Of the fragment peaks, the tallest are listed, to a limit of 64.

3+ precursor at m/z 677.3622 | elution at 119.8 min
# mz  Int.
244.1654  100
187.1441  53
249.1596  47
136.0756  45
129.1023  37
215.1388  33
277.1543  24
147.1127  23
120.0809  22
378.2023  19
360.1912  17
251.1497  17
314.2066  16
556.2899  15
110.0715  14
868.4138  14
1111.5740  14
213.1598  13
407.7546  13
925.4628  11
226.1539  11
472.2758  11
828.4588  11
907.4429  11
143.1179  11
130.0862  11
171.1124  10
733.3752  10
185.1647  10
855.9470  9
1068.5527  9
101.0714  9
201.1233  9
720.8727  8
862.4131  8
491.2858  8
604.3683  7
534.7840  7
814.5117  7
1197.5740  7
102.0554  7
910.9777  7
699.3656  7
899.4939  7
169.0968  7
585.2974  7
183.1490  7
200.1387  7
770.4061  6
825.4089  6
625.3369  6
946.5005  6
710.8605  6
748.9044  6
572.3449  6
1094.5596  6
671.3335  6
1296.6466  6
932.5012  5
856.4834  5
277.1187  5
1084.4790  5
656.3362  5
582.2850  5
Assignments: 147.1127 = y1+; 244.1654 = y2+; 828.4588 = y7+; 899.4939 = y8+; 1111.5740 = y10+; 556.2899 = y10++; 720.8727 = y13++; 770.4061 = y14++; 277.1543 = b2+; 378.2023 = b3+; 491.2858 = b4+; 129.1023 = y1-H2O+; 130.0862 = y1-NH3+; 226.1539 = y2-H2O+; 360.1912 = b3-H2O+; 572.3449 = b5-H2O+; 249.1596 = a2+; 169.0968 = AP internal; 185.1647 = LV-CO internal; 187.1441 = TL-CO internal; 213.1598 = LV internal; 215.1388 = TL internal; 314.2066 = TLV internal; 585.2974 = PSR[+0.9840]KD internal; 136.0756 = imm Y
Ranked matches:
* LYTLVLTDPDAPSR[+0.9840]KDPK (tentative)
Measured neutral mass: 2029.065 Da

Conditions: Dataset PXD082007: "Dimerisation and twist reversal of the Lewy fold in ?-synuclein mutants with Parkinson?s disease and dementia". Species: Homo sapiens. Experimental condition: material: brain; extract: sarkosyl-insoluble fraction; clinical group: Parkinson's disease; method: label-free LC-MS/MS, Q Exactive Plus. The digestion used trypsin. Fragmentation method: HCD.